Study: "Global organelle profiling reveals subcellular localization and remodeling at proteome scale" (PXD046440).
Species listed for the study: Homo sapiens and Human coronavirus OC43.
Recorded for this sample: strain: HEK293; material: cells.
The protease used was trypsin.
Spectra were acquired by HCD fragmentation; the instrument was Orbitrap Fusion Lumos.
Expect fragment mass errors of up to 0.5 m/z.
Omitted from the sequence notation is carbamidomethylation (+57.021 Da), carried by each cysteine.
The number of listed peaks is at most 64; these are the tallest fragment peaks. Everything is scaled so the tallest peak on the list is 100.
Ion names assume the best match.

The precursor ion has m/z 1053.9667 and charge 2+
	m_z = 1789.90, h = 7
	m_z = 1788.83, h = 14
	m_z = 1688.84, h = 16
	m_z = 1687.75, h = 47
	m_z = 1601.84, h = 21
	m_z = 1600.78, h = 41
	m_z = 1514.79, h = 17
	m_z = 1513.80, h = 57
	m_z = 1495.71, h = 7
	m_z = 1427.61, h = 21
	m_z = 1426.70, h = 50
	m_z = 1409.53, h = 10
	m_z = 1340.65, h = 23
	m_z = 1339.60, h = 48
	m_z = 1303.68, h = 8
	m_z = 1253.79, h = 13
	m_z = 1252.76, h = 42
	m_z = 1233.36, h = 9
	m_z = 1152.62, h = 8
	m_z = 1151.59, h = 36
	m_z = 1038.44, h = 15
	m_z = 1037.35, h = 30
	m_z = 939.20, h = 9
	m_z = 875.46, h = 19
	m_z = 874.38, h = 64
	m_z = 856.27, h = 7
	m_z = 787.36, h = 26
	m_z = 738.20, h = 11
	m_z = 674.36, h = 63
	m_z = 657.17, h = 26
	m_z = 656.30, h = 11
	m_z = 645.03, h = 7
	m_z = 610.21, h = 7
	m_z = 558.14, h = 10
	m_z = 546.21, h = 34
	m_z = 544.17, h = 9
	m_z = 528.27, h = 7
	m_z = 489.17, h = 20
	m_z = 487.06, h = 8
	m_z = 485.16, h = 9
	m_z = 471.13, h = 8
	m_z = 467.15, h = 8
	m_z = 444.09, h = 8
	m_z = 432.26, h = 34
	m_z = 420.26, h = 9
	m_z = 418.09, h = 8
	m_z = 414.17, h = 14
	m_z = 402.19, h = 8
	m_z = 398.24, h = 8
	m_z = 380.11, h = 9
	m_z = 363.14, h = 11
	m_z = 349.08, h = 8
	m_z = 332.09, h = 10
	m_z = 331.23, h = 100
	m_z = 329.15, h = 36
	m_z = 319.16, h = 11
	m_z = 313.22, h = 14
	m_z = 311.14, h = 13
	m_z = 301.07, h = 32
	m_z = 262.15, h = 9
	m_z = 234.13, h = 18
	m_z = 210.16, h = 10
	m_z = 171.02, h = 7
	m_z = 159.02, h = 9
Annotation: y2 +SK = 234.13 | y3 +P = 331.23 | y4 +T = 432.26 | y5 +N = 546.21 | y6 +Q = 674.36 | y7 +I = 787.36 | y8 +S = 874.38 | y10 +NY = 1151.59 | y11 +T = 1252.76 | y12 +S = 1339.60 | y13 +S = 1426.70 | y14 +S = 1513.80 | y15 +S = 1600.78 | y16 +S = 1687.75 | y17 +T = 1788.83 | b2 +AS = 159.02 | b3 +C = 319.16 | b4 +T = 420.26 | b12 = 1233.36 | y3-H2O = 313.22 | y4-H2O = 414.17 | y5-H2O = 528.27 | y6-H2O = 656.30 | y14-H2O = 1495.71 | b3-H2O = 301.07 | b4-H2O = 402.19 | b5-H2O = 489.17 | b13-NH3 = 1303.68 | y8 M+1 = 875.46 | y10 M+1 = 1152.62 | y11 M+1 = 1253.79 | y12 M+1 = 1340.65 | y13 M+1 = 1427.61 | y14 M+1 = 1514.79 | y15 M+1 = 1601.84 | y16 M+1 = 1688.84 | y17 M+1 = 1789.90
Match: ASCTSSSSSTNYSIQNTPSK - 0.99
Chemical formula: C83H135N25O37S
Calculated monoisotopic mass: 2105.9171 Da
Share of listed intensity explained: 76%
Cleavages seen: 16 of 19
Protein's organism: Homo sapiens